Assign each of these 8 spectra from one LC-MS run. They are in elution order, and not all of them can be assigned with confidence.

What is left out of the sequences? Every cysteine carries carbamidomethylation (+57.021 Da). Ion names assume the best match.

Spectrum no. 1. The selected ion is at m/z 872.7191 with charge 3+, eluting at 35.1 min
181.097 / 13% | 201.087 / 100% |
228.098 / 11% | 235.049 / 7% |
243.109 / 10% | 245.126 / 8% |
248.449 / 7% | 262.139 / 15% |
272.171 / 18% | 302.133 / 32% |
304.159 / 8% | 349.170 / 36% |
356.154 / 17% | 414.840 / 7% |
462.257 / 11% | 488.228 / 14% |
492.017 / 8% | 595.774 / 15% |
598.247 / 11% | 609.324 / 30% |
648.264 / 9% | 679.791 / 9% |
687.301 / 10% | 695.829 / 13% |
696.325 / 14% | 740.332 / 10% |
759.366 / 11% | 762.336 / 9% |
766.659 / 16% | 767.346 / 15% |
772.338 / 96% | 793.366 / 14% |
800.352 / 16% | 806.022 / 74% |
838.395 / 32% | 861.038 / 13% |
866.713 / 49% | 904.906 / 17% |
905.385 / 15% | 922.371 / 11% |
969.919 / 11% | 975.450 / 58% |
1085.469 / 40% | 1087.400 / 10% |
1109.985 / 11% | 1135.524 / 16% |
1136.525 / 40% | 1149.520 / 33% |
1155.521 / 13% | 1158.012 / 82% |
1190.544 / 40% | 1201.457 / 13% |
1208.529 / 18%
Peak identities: 201.087 (b2); 262.139 (y2); 302.133 (b3); 349.170 (y3); 462.257 (y4); 488.228 (y8++); 595.774 (y10++); 609.324 (y5); 648.264 (b13-H2O++); 695.829 (y12++); 696.325 (y12++ isotope); 772.338 (y21+++); 806.022 (y22+++); 838.395 (y7); 866.713 (p-H2O+++); 904.906 (y16++); 975.450 (y8); 1158.012 (y21++); 1190.544 (y10); 1208.529 (y22++)
Candidate: AETPSANHSESDSLSQHNDFLSDK (probable)

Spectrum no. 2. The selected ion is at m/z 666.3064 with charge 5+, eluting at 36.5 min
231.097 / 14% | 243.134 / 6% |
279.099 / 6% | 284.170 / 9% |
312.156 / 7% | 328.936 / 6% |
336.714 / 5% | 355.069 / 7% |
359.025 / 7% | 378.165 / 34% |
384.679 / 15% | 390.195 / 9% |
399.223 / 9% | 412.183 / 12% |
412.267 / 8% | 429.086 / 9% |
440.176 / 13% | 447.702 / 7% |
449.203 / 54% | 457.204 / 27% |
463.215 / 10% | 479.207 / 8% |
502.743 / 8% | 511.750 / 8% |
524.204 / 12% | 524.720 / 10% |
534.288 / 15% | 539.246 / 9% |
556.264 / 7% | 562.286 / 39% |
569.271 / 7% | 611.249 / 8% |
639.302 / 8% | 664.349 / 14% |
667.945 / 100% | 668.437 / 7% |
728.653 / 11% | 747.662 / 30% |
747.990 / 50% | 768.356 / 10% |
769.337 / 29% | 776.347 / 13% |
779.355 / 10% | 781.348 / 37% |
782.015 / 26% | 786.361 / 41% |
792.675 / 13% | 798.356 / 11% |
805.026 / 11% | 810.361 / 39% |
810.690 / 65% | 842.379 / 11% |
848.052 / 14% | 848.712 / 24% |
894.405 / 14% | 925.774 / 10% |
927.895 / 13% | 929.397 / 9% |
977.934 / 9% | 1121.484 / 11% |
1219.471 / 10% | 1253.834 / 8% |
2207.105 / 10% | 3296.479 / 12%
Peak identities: 284.170 (y2); 390.195 (y6++); 412.267 (y3); 440.176 (b5-NH3); 447.702 (y7++); 457.204 (b5); 502.743 (y8-H2O++); 511.750 (y8++); 539.246 (b6-NH3); 556.264 (b6); 569.271 (y9++); 639.302 (b7-H2O); 664.349 (y5); 728.653 (y19+++); 747.662 (y20+++); 768.356 (b8-H2O); 769.337 (b8-NH3); 781.348 (y21+++); 786.361 (b8); 810.361 (y22+++); 810.690 (y22+++ isotope); 842.379 (y14-NH3++); 848.052 (y23+++); 894.405 (y7)
Candidate: VGGNEVTELSTGSSGHDSSLFEDKN(deam)DHDKHK (probable)

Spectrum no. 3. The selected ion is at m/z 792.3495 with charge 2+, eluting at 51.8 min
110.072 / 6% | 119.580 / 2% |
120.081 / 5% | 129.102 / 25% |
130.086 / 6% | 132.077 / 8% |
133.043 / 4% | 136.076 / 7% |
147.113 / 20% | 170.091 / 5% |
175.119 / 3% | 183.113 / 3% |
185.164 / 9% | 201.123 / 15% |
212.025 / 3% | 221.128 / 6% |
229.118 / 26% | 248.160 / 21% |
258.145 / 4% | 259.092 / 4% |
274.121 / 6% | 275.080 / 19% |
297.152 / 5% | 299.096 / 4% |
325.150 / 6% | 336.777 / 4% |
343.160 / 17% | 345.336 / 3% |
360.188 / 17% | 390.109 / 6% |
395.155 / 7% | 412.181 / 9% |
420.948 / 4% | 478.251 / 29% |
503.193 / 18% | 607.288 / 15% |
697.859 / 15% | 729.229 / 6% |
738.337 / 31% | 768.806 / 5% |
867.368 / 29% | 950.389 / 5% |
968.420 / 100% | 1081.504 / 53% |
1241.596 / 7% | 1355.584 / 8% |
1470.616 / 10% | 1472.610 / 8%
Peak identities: 129.102 (y1-H2O); 130.086 (y1-NH3); 133.043 (imm(C(cam))); 147.113 (y1); 201.123 (a2); 229.118 (b2); 248.160 (y2); 274.121 (int(CL)); 275.080 (int(NC)); 325.150 (b3-H2O); 343.160 (b3); 390.109 (int(DNC)); 478.251 (y4); 503.193 (b4); 607.288 (y5); 738.337 (y6); 867.368 (y7); 968.420 (y8); 1081.504 (y9); 1355.584 (y11); 1470.616 (y12)
Candidate: IDNCLTEMETETK (confident)

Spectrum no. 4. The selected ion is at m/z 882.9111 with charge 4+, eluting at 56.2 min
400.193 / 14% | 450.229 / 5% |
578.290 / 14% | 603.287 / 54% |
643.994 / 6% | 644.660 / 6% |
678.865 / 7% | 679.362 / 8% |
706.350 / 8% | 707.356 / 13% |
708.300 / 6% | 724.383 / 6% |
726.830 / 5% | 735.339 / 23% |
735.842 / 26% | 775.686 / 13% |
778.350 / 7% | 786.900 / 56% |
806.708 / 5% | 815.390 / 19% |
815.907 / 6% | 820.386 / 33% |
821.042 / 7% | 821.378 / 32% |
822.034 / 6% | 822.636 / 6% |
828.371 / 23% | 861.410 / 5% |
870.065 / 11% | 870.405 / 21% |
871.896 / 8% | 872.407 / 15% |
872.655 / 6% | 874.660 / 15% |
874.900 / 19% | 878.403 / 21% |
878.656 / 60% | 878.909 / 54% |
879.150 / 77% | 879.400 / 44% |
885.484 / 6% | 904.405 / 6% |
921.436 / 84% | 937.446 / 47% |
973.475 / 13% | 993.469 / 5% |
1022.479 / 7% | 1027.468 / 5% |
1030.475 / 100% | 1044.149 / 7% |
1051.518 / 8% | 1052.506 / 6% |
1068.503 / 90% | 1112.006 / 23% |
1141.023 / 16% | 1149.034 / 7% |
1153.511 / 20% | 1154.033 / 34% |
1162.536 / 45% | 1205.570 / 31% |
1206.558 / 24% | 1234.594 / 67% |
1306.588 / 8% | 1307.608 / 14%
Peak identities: 400.193 (b3); 450.229 (y4); 578.290 (y5); 603.287 (y10++); 678.865 (b12++); 679.362 (b12++ isotope); 706.350 (y6); 707.356 (b6-NH3); 724.383 (b6); 726.830 (y12-NH3++); 735.339 (y12++); 735.842 (y12++ isotope); 786.900 (b14++); 820.386 (y7); 821.042 (b22+++); 828.371 (y14++); 870.065 (b23+++); 870.405 (b23+++ isotope); 878.403 (p-H2O++++); 878.656 (p-NH3++++); 878.909 (p-NH3++++ isotope); 904.405 (y8-NH3); 921.436 (y8); 937.446 (b17++); 1030.475 (b19++); 1068.503 (y9); 1112.006 (b20++); 1162.536 (b21++); 1205.570 (y10)
Candidate: NERPARPPPPIMTDGEDADYTHFTNQQSSTR (probable)

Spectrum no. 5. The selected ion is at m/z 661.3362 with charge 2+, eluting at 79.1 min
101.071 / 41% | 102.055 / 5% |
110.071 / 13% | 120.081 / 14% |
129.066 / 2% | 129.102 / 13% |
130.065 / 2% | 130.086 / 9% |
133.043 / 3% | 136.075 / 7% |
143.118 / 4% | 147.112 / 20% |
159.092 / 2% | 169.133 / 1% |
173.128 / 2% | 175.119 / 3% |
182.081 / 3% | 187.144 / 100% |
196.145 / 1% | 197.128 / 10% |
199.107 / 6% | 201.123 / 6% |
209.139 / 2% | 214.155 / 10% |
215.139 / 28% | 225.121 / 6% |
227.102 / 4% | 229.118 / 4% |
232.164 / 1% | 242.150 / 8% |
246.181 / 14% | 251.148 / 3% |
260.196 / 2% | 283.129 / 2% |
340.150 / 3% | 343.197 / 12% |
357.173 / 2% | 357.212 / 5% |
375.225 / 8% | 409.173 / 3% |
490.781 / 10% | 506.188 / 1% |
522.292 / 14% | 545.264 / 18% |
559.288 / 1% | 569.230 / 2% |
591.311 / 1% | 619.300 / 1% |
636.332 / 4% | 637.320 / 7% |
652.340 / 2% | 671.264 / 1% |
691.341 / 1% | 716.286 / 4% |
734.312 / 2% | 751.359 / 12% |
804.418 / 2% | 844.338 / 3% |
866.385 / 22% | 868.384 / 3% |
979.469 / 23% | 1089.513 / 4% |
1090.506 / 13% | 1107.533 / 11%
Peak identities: 101.071 (imm(Q)); 102.055 (imm(E)); 120.081 (imm(F)); 129.102 (y1-H2O); 130.086 (y1-NH3); 147.112 (y1); 187.144 (a2); 197.128 (b2-H2O); 201.123 (int(LD-CO)); 214.155 (int(LQ-CO)); 215.139 (b2); 229.118 (int(LD)); 242.150 (int(LQ)); 246.181 (y2); 343.197 (b3); 357.173 (int(QLD)); 357.212 (y3-H2O); 375.225 (y3); 506.188 (int(N(deam)NFE)); 522.292 (y4); 545.264 (y9-H2O++); 619.300 (y5-NH3); 636.332 (y5); 751.359 (y6); 866.385 (y7); 979.469 (y8); 1089.513 (y9-H2O); 1090.506 (y9-NH3); 1107.533 (y9)
Candidate: TLQLDN(deam)NFEVK (possible) or TLQLDNN(deam)FEVK (possible)
These differ only in where the modification sits.

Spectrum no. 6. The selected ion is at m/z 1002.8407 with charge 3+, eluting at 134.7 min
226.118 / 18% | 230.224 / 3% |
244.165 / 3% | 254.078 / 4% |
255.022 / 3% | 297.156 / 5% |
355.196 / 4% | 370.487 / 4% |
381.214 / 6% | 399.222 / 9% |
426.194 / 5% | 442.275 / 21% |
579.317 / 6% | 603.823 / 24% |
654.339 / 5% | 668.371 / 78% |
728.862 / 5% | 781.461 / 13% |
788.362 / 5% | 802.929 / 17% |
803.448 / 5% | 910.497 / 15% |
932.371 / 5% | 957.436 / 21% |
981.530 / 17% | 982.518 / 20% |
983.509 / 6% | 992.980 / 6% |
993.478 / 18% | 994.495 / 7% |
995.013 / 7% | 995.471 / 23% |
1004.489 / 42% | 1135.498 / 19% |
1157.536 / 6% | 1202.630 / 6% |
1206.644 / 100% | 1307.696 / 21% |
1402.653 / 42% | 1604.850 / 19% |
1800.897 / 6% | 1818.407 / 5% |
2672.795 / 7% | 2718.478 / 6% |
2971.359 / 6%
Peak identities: 226.118 (int(PQ)); 297.156 (int(PQA)); 355.196 (int(KEP)); 399.222 (int(PSLT)); 426.194 (int(PQAE)); 442.275 (y4); 603.823 (y11++); 654.339 (y12++); 668.371 (y6); 781.461 (y7); 802.929 (y15++); 910.497 (y8); 981.530 (y9); 1004.489 (b20-H2O++); 1135.498 (b11); 1206.644 (y11); 1307.696 (y12); 1402.653 (b14); 1604.850 (y15); 1800.897 (b18)
Candidate: SSASIGDMEKEPGIPSLTPQAELPEPAVR (probable)

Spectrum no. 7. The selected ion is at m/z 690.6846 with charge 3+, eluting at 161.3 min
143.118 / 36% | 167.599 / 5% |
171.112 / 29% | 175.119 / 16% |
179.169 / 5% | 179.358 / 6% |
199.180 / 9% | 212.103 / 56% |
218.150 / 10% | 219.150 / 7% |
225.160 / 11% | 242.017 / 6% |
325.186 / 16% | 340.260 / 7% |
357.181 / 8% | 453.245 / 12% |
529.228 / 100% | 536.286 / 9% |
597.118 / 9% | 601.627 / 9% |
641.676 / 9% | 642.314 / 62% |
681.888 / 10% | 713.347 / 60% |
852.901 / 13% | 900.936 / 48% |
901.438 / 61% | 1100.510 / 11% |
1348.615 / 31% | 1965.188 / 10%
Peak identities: 143.118 (a2); 171.112 (b2); 175.119 (y1); 212.103 (int(PN)); 325.186 (int(PNL)); 357.181 (y6++); 453.245 (int(PNLQ)); 529.228 (y4); 642.314 (y5); 713.347 (y6); 900.936 (y15++); 901.438 (y15++ isotope); 1100.510 (y9); 1348.615 (y11)
Candidate: GLVPNLQTFCNLAIGCHR (probable)

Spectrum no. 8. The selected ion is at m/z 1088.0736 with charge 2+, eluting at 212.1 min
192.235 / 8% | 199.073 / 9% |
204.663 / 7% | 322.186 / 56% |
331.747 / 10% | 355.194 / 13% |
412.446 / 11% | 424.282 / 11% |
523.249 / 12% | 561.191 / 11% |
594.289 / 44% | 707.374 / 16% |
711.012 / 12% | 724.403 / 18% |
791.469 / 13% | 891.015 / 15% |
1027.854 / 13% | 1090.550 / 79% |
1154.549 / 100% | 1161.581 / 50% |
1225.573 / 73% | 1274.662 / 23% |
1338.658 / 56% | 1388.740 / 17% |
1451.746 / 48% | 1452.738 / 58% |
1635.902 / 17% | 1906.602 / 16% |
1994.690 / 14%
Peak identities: 322.186 (y2); 355.194 (b4); 523.249 (b6-NH3); 594.289 (b7-NH3); 707.374 (b8-NH3); 724.403 (b8); 1090.550 (y10-CH4SO); 1154.549 (y10); 1161.581 (y11-CH4SO); 1225.573 (y11); 1274.662 (y12-CH4SO); 1338.658 (y12); 1451.746 (y13); 1452.738 (y13 isotope); 1635.902 (y15)
Candidate: GPVTNAAILLAPVSM(ox)LSSDFR (probable)

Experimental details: The sample material stems from Homo sapiens. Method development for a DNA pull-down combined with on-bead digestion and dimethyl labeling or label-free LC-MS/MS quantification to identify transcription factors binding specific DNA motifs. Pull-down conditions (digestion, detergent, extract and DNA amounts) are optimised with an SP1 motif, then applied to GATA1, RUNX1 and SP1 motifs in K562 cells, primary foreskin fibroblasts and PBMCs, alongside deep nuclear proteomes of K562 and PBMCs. Conditions of this sample: strain: K562; treatment: none (nuclear proteome); extract: nuclear extract, FASP digest; method: label-free, SAX fractionation; fraction: SAX pH 4. Peptides were generated by digestion with trypsin. Note that fragmentation was by HCD.